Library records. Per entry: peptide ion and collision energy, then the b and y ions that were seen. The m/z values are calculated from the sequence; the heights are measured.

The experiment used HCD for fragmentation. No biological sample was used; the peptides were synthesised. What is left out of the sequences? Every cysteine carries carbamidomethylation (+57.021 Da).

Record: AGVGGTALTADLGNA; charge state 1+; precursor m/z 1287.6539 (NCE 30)
mass=374.2034, height=23 <y4>
mass=443.2249, height=28 <b6>
mass=514.2620, height=76 <b7>
mass=627.3461, height=53 <b8>
mass=661.3151, height=30 <y7>
mass=728.3937, height=48 <b9>
mass=774.3992, height=26 <y8>
mass=799.4308, height=28 <b10>
mass=914.4578, height=100 <b11>

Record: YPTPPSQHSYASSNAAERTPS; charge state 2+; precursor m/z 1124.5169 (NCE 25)
mass=261.1234, height=2 <b2>
mass=362.1711, height=3 <b3>
mass=459.2238, height=1 <b4>
mass=460.2514, height=3 <y4>
mass=589.2940, height=1 <y5>
mass=660.3311, height=2 <y6>
mass=771.3672, height=2 <b7>
mass=895.4086, height=3 <y17(2+)>
mass=908.4261, height=3 <b8>
mass=932.4432, height=1 <y9>
mass=943.9350, height=100 <y18(2+)>
mass=972.9454, height=3 <b18(2+)>
mass=994.4589, height=24 <y19(2+)>
mass=995.4581, height=2 <b9>
mass=1019.4752, height=3 <y10>
mass=1023.4692, height=7 <b19(2+)>
mass=1042.9852, height=6 <y20(2+)>
mass=1090.5123, height=4 <y11>
mass=1158.5215, height=2 <b10>
mass=1229.5586, height=2 <b11>
mass=1253.5757, height=2 <y12>
mass=1340.6077, height=3 <y13>
mass=1477.6666, height=4 <y14>
mass=1789.8099, height=1 <y17>

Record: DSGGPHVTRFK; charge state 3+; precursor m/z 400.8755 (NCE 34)
mass=147.1128, height=100 <y1>
mass=203.0663, height=8 <b2>
mass=276.1686, height=5 <y4(2+)>
mass=294.1812, height=8 <y2>
mass=394.2323, height=18 <y6(2+)>
mass=442.7587, height=14 <y7(2+)>
mass=471.2694, height=16 <y8(2+)>
mass=499.7802, height=54 <y9(2+)>
mass=543.2961, height=19 <y10(2+)>
mass=551.3300, height=34 <y4>
mass=650.3984, height=42 <y5>
mass=787.4573, height=19 <y6>

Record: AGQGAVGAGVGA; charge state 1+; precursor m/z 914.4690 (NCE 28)
mass=129.0659, height=3 <b2>
mass=147.0764, height=2 <y2>
mass=246.1448, height=5 <y3>
mass=257.1244, height=25 <b3>
mass=303.1663, height=8 <y4>
mass=314.1459, height=18 <b4>
mass=374.2034, height=7 <y5>
mass=385.1830, height=60 <b5>
mass=431.2249, height=58 <y6>
mass=484.2514, height=87 <b6>
mass=530.2933, height=65 <y7>
mass=541.2729, height=41 <b7>
mass=601.3304, height=8 <y8>
mass=612.3100, height=66 <b8>
mass=658.3519, height=11 <y9>
mass=669.3315, height=69 <b9>
mass=768.3999, height=100 <b10>
mass=786.4105, height=7 <y10>
mass=825.4213, height=18 <b11>
mass=843.4319, height=3 <y11>

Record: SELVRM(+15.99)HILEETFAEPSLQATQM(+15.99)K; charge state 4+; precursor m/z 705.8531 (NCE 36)
mass=147.1128, height=31 <y1>
mass=294.1482, height=21 <y2>
mass=422.2068, height=16 <y3>
mass=435.2185, height=50 <b7(2+)>
mass=491.7606, height=29 <b8(2+)>
mass=510.2632, height=23 <y9(2+)>
mass=523.2545, height=21 <y4>
mass=548.3026, height=50 <b9(2+)>
mass=594.2916, height=52 <y5>
mass=612.8239, height=73 <b10(2+)>
mass=677.3452, height=100 <b11(2+)>
mass=722.3502, height=30 <y6>
mass=727.8690, height=67 <b12(2+)>
mass=801.4033, height=29 <b13(2+)>
mass=836.9218, height=24 <b14(2+)>
mass=869.4298, height=65 <b7>
mass=901.4431, height=20 <b15(2+)>
mass=922.4662, height=24 <y8>
mass=982.5139, height=29 <b8>
mass=1095.5979, height=22 <b9>

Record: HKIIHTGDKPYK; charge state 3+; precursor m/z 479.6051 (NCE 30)
mass=147.1128, height=30 <y1>
mass=266.1612, height=17 <b2>
mass=315.1977, height=100 <b5(2+)>
mass=365.7216, height=17 <b6(2+)>
mass=404.7136, height=20 <y7(2+)>
mass=407.2289, height=23 <y3>
mass=451.7458, height=17 <b8(2+)>
mass=473.2431, height=30 <y8(2+)>
mass=492.3293, height=17 <b4>
mass=515.7933, height=17 <b9(2+)>
mass=535.3239, height=21 <y4>
mass=586.3271, height=19 <y10(2+)>
mass=645.8513, height=44 <b11(2+)>
mass=650.3746, height=34 <y11(2+)>
mass=707.3723, height=27 <y6>
mass=808.4199, height=41 <y7>

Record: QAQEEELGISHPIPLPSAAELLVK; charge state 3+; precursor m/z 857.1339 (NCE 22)
mass=147.1128, height=6 <y1>
mass=200.1030, height=78 <b2>
mass=328.1616, height=10 <b3>
mass=464.2791, height=34 <y9(2+)>
mass=569.3475, height=22 <y11(2+)>
mass=586.2467, height=7 <b5>
mass=674.4160, height=8 <y13(2+)>
mass=716.8570, height=21 <b13(2+)>
mass=742.9454, height=19 <y14(2+)>
mass=786.4614, height=35 <y15(2+)>
mass=843.0034, height=18 <y16(2+)>
mass=871.5142, height=100 <y17(2+)>
mass=927.5510, height=43 <y9>
mass=928.0562, height=59 <y18(2+)>
mass=992.5775, height=37 <y19(2+)>
mass=1057.0988, height=50 <y20(2+)>
mass=1121.6201, height=39 <y21(2+)>
mass=1137.6877, height=32 <y11>
mass=1185.6494, height=31 <y22(2+)>
mass=1347.8246, height=11 <y13>

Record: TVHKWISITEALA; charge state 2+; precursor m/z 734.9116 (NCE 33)
mass=201.1234, height=89 <b2>
mass=203.1390, height=100 <y2>
mass=338.1823, height=40 <b3>
mass=533.8058, height=78 <b9(2+)>
mass=598.3271, height=88 <b10(2+)>
mass=633.8457, height=70 <b11(2+)>
mass=652.3566, height=55 <b5>
mass=765.4406, height=73 <b6>
mass=852.4727, height=50 <b7>
mass=965.5567, height=51 <b8>